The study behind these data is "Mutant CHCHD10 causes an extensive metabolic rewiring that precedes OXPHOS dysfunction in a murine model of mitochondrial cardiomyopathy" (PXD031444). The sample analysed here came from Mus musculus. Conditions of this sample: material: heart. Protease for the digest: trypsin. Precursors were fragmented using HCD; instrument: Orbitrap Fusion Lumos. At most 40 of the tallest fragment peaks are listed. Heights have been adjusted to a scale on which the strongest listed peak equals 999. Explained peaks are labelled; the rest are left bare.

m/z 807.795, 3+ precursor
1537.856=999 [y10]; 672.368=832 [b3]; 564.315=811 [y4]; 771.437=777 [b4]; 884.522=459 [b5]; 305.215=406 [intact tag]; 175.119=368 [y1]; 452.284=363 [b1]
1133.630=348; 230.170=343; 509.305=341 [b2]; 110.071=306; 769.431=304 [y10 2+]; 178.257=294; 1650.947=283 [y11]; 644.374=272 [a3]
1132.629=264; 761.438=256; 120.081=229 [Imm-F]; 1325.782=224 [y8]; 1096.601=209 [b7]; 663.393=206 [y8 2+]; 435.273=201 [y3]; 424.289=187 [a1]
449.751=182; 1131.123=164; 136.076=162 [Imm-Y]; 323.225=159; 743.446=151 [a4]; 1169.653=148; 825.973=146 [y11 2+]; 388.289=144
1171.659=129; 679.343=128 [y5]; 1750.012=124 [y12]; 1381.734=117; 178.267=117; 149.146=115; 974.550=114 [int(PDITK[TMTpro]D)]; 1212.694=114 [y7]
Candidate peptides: {"[TMTpro]-FGYVLPDITK[TMTpro]DELFR": "secure, 99%"}
Chemical formula: C102[13C]14H179N21[15N]4O30; Bond coverage: 11 of 14; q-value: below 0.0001; Source protein: Large ribosomal subunit protein uL15m (Mrpl15, Q9CPR5); Residues: 239-253; Taxon: Mus musculus; Residues whose order the peaks leave open: P6-D7, T9-K10, L13-F14